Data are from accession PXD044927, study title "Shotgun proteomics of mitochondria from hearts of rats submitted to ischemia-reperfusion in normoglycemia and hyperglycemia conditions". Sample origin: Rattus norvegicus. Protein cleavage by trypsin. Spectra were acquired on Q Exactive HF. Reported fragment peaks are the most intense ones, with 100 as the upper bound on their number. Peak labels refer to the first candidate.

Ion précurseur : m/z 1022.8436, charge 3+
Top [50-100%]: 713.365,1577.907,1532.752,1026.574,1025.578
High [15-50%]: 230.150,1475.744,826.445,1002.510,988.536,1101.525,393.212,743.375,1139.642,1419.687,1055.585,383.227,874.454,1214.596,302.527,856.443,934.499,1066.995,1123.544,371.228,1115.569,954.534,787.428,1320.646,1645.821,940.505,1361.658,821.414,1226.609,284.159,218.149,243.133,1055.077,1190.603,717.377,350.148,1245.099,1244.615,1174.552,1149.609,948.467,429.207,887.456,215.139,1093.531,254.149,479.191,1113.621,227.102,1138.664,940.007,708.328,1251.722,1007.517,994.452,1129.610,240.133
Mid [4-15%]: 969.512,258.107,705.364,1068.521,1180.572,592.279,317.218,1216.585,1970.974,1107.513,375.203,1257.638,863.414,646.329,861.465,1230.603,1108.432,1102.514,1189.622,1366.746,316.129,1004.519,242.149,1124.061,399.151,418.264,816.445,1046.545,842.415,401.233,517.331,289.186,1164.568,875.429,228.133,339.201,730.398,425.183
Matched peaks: 218.149 [y2 +AK] | 289.186 [y3 +A] | 713.365 [y6 +PC[Nethylmaleimide]V] | 826.445 [y7 +L] | 954.534 [y8 +K] | 1025.578 [y9 +A] | 1138.664 [y10 +I] | 1066.995 [y17++] | 1123.544 [y18++ +I] | 1244.615 [y20++ +EL] | 230.150 [b2 +TK] | 393.212 [b3 +Y] | 708.328 [b5 +WE] | 821.414 [b6 +L] | 934.499 [b7 +I] | 1226.609 [b9 +YE] | 371.228 [y4-NH3] | 375.203 [b3-H2O] | 242.149 [int. VAA] | 425.183 [int. PC[Nethylmaleimide]V] | 479.191 [int. YWE] | 592.279 [int. YWEL] | 1026.574 [y9 iso1]
Candidate sequences:
#1 TKYWELIYEDC[Nethylmaleimide]MDLIAKLPC[Nethylmaleimide]VAAK, almost certain, 99%
Formula: C141H216N30O40S3 | Precursor error: +4.5 ppm | Precursor neutral mass: 3065.509 Da | Residues whose order the peaks leave open: T1-K2, Y8-E9, D10-L14, P19-V21, A23-K24